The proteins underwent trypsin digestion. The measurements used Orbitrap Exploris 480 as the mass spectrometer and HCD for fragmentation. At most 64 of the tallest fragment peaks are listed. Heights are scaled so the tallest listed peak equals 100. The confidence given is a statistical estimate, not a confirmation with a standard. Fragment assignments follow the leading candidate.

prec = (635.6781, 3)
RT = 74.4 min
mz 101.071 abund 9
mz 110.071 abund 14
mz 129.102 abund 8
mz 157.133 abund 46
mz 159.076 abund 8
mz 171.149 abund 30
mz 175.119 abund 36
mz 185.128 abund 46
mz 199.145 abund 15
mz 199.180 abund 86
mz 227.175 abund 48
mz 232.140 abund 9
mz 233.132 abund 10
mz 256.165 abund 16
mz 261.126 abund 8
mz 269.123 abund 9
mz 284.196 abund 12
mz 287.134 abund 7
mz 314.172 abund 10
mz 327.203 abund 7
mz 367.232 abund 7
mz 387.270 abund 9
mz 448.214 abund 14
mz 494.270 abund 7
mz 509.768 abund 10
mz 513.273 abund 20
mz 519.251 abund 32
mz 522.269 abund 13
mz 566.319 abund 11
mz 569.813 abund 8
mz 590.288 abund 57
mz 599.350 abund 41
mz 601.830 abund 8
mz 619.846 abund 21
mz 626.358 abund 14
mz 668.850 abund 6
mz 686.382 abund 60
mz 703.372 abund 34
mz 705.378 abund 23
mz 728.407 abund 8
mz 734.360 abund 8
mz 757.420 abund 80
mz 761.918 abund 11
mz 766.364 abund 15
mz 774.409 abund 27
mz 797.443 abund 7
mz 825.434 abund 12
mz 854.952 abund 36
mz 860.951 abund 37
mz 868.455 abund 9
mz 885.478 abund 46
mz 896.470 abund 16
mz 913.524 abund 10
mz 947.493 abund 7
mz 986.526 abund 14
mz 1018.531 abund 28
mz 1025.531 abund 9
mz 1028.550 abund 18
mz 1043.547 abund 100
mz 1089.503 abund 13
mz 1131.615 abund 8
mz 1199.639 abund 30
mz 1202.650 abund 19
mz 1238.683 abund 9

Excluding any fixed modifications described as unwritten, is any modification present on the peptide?
Negative.

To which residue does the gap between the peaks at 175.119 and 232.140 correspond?
It works out to 57.021, which fits glycine (G) (residue mass 57.021).

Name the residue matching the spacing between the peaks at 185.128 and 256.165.
Taking the difference yields 71.037, in agreement with alanine (A), residue mass 71.037.

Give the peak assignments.
175.119	y1 +R
232.140	y2 +G
448.214	y4 +SE
519.251	y5 +A
590.288	y6 +A
703.372	y7 +I
774.409	y8 +A
1199.639	y12
668.850	y13^2 +H
825.434	y16^2 +AIE
860.951	y17^2 +A
896.470	y18^2 +A
185.128	b2 +LA
256.165	b3 +A
327.203	b4 +A
1018.531	b10
509.768	b10^2
1131.615	b11 +I
1202.650	b12 +A
601.830	b12^2
287.134	y6-NH3^2
157.133	a2
314.172	int(AIE)
101.071	Q immonium
110.071	H immonium

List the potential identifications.
LAAAIEHPSQIAIAASEGR
Estimated confidence: firm
Not ruled out: none found
Likely co-fragmented peptide: LLGTQASPDLVR (2+, m/z 635.36): b2 227.175, b3 284.196, y3 387.270, y5 599.350, y6 686.382, y7 757.420, y8 885.478, y9 986.526, y10 1043.547